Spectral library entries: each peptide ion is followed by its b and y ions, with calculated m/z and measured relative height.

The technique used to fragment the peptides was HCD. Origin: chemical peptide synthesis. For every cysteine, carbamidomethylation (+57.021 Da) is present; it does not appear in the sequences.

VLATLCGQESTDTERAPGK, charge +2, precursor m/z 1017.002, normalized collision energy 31
```text
204.134: 0.12 <y2>
213.160: 0.76 <b2>
284.197: 0.24 <b3>
301.187: 0.76 <y3>
372.224: 0.18 <y4>
385.245: 0.47 <b4>
498.329: 0.18 <b5>
528.325: 0.29 <y5>
657.368: 0.12 <y6>
658.359: 0.12 <b6>
758.416: 0.41 <y7>
768.341: 0.24 <y14 2+>
824.883: 0.24 <y15 2+>
866.912: 0.12 <b16 2+>
873.442: 0.18 <y8>
875.407: 0.41 <y16 2+>
910.926: 0.53 <y17 2+>
967.468: 0.18 <y18 2+>
972.482: 0.12 <b9>
1061.522: 0.59 <y10>
1190.565: 0.47 <y11>
1375.645: 0.94 <y13>
1376.636: 0.59 <b13>
1535.675: 1.00 <y14>
1648.760: 0.18 <y15>
1820.844: 0.12 <y17>
```

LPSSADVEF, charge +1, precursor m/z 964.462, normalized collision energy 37
```text
166.086: 0.09 <y1>
211.144: 0.72 <b2>
295.129: 0.06 <y2>
298.176: 0.37 <b3>
385.208: 0.24 <b4>
456.245: 0.11 <b5>
571.272: 1.00 <b6>
670.341: 0.05 <b7>
799.383: 0.02 <b8>
851.378: 0.02 <y8>
```

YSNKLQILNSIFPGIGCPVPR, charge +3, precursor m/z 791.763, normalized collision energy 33
```text
175.119: 0.04 <y1>
251.103: 0.03 <b2>
272.172: 0.08 <y2>
365.146: 0.01 <b3>
424.237: 0.02 <b7 2+>
468.293: 0.15 <y4>
476.755: 0.30 <y9 2+>
480.779: 0.02 <b8 2+>
493.241: 0.03 <b4>
537.801: 0.01 <b9 2+>
550.289: 0.07 <y10 2+>
581.317: 0.05 <b10 2+>
606.325: 0.06 <b5>
628.324: 0.06 <y5>
685.345: 0.31 <y6>
734.383: 0.10 <b6>
798.429: 0.08 <y7>
847.467: 0.16 <b7>
855.451: 0.22 <y8>
952.503: 1.00 <y9>
953.498: 0.43 <b17 2+>
960.551: 0.07 <b8>
1074.594: 0.02 <b9>
1099.572: 0.34 <y10>
1161.626: 0.05 <b10>
1212.656: 0.03 <y11>
1274.710: 0.02 <b11>
1299.688: 0.01 <y12>
1413.731: 0.02 <y13>
1421.779: 0.01 <b12>
```

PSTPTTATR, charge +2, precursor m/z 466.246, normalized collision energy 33
```text
175.119: 0.08 <y1>
185.092: 0.19 <b2>
224.629: 0.01 <y4 2+>
276.167: 0.03 <y2>
286.140: 0.06 <b3>
323.680: 0.20 <y6 2+>
347.204: 0.06 <y3>
374.203: 0.05 <y7 2+>
383.193: 0.01 <b4>
448.251: 0.11 <y4>
549.299: 0.13 <y5>
646.352: 1.00 <y6>
747.400: 0.28 <y7>
834.432: 0.42 <y8>
```

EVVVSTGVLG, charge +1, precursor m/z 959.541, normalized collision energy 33
```text
189.123: 0.11 <y2>
229.118: 0.49 <b2>
288.192: 0.03 <y3>
328.187: 1.00 <b3>
427.255: 0.29 <b4>
514.287: 0.12 <b5>
533.293: 0.03 <y6>
615.335: 0.03 <b6>
672.356: 0.39 <b7>
771.425: 0.13 <b8>
```

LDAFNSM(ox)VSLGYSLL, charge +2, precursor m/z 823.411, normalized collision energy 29
```text
132.102: 0.22 <y1>
229.118: 0.43 <b2>
245.186: 1.00 <y2>
300.155: 0.49 <b3>
332.218: 0.20 <y3>
495.281: 0.11 <y4>
561.267: 0.26 <b5>
648.299: 0.09 <b6>
665.387: 0.08 <y6>
752.419: 0.15 <y7>
795.334: 0.14 <b7>
894.403: 0.44 <b8>
981.435: 0.29 <b9>
1094.519: 0.27 <b10>
1151.540: 0.48 <b11>
1314.604: 0.12 <b12>
1401.635: 0.14 <b13>
```

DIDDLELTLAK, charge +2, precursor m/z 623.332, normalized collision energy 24
```text
147.113: 0.09 <y1>
218.150: 0.03 <y2>
229.118: 0.35 <b2>
331.234: 0.04 <y3>
344.145: 0.10 <b3>
432.282: 0.08 <y4>
459.172: 0.10 <b4>
509.277: 0.03 <y9 2+>
545.366: 0.11 <y5>
565.819: 0.03 <y10 2+>
572.256: 0.04 <b5>
674.408: 0.20 <y6>
701.299: 0.04 <b6>
787.492: 0.12 <y7>
902.519: 0.17 <y8>
1017.546: 1.00 <y9>
```

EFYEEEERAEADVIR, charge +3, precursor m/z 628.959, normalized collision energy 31
```text
175.119: 0.10 <y1>
277.118: 0.09 <b2>
288.203: 0.02 <y2>
387.271: 0.19 <y3>
465.262: 0.09 <y8 2+>
502.298: 0.04 <y4>
529.783: 0.20 <y9 2+>
573.336: 0.11 <y5>
594.304: 0.33 <y10 2+>
658.826: 0.83 <y11 2+>
702.378: 0.04 <y6>
723.347: 0.92 <y12 2+>
773.415: 0.05 <y7>
804.879: 1.00 <y13 2+>
878.413: 0.05 <y14 2+>
```

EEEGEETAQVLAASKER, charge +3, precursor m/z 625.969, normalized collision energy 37
```text
175.119: 0.17 <y1>
259.092: 0.23 <b2>
260.148: 0.02 <y4 2+>
295.666: 0.03 <y5 2+>
304.162: 0.06 <y2>
331.185: 0.07 <y6 2+>
387.727: 0.09 <y7 2+>
388.135: 0.01 <b3>
432.257: 0.06 <y3>
437.261: 0.06 <y8 2+>
445.157: 0.03 <b4>
501.291: 0.06 <y9 2+>
519.289: 0.29 <y4>
536.809: 0.09 <y10 2+>
587.333: 0.10 <y11 2+>
590.326: 0.49 <y5>
651.854: 0.07 <y12 2+>
661.363: 0.87 <y6>
716.376: 0.01 <y13 2+>
744.886: 0.05 <y14 2+>
774.447: 1.00 <y7>
804.289: 0.01 <b7>
809.408: 0.02 <y15 2+>
873.515: 0.53 <y8>
1001.574: 0.28 <y9>
1072.611: 0.19 <y10>
1173.659: 0.09 <y11>
1302.701: 0.03 <y12>
```

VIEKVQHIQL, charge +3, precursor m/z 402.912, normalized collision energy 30
```text
132.102: 1.00 <y1>
213.160: 0.60 <b2>
260.160: 0.45 <y2>
342.202: 0.06 <b3>
373.245: 0.08 <y3>
417.745: 0.51 <b7 2+>
433.266: 0.55 <y7 2+>
470.297: 0.16 <b4>
474.287: 0.22 <b8 2+>
497.788: 0.59 <y8 2+>
510.303: 0.34 <y4>
538.317: 0.06 <b9 2+>
554.330: 0.43 <y9 2+>
638.362: 0.15 <y5>
697.424: 0.12 <b6>
737.430: 0.37 <y6>
834.483: 0.36 <b7>
865.525: 0.38 <y7>
947.567: 0.08 <b8>
994.568: 0.13 <y8>
```

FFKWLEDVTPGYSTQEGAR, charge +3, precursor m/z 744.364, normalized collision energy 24
```text
175.119: 0.03 <y1>
303.178: 0.01 <y3>
483.740: 0.03 <b7 2+>
533.252: 1.00 <y10 2+>
560.279: 0.02 <y5>
583.798: 0.27 <b9 2+>
661.326: 0.06 <y6>
722.402: 0.02 <b5>
742.366: 0.02 <b12 2+>
748.358: 0.11 <y7>
851.445: 0.02 <b6>
911.422: 0.04 <y8>
966.472: 0.05 <b7>
968.443: 0.07 <y9>
1065.496: 0.43 <y10>
1166.588: 0.24 <b9>
```